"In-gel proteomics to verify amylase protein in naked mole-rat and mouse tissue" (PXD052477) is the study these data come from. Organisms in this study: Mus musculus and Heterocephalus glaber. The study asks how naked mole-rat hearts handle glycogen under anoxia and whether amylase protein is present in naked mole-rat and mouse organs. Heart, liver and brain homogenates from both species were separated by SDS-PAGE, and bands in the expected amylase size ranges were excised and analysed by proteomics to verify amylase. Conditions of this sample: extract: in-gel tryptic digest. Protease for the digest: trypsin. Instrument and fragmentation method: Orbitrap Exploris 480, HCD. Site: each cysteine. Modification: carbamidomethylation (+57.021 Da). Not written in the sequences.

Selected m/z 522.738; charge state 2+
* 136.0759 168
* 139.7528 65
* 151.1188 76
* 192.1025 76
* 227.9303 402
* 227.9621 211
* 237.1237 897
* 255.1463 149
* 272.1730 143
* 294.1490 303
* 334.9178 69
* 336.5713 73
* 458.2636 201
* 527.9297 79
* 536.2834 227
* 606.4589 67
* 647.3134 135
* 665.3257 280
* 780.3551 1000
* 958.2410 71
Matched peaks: y2 (272.1730), y4 (536.2834), y5 (665.3257), y6 (780.3551), y2-NH3 (255.1463), y5-H2O (647.3134), a2 (237.1237), Y immonium (136.0759)
Suggested sequence: TYDETYPR [99%]
PTMs: none
Elemental formula: C46H65N11O17
Calculated mass: 1043.4560 Da
Share of listed intensity explained: 64%
Bond coverage: 4 of 7
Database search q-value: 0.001
Species: Heterocephalus glaber
Measured neutral mass: 1043.461 Da